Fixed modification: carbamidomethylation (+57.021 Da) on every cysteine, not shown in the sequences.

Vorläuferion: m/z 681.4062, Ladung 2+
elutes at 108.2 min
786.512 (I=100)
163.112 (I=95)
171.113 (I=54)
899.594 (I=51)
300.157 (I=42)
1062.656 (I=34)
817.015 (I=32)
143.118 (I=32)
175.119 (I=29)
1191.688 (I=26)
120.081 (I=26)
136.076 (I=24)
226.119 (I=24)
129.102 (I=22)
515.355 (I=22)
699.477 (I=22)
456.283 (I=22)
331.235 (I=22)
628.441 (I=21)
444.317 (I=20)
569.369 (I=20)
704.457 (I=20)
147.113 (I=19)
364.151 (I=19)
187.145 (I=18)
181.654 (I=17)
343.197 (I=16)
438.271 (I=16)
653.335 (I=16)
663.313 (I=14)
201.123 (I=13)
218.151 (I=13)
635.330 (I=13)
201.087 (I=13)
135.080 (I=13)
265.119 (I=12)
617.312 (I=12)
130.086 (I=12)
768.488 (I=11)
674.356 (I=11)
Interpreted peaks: 129.102 (y1-H2O), 130.086 (y1-NH3), 136.076 (Imm-Y), 143.118 (a2), 147.113 (y1), 171.113 (b2), 201.087 (internal-AE), 201.123 (y2-NH3), 218.151 (y2), 300.157 (b3), 331.235 (y3), 343.197 (internal-SALA), 364.151 (internal-AEY), 444.317 (y4), 515.355 (y5), 628.441 (y6), 699.477 (y7), 768.488 (y8-H2O), 786.512 (y8), 899.594 (y9), 1062.656 (y10), 1191.688 (y11)
Proposed sequence: VAEYISALALLAK (near certain)
Mass error: +0.9 ppm
Intensity explained: 60%
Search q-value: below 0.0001
Source protein: CRISPR system endoribonuclease Csm6 (csm6, P71635)
Neutral mass: 1360.798 Da

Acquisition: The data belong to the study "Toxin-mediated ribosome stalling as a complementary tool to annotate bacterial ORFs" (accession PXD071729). The biological source of the sample is Mycobacterium tuberculosis H37Rv. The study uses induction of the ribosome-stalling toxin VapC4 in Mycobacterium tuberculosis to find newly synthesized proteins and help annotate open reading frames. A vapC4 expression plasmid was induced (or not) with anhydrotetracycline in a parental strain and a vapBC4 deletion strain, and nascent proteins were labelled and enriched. Digested with trypsin. Tandem mass spectra were obtained on Orbitrap Eclipse.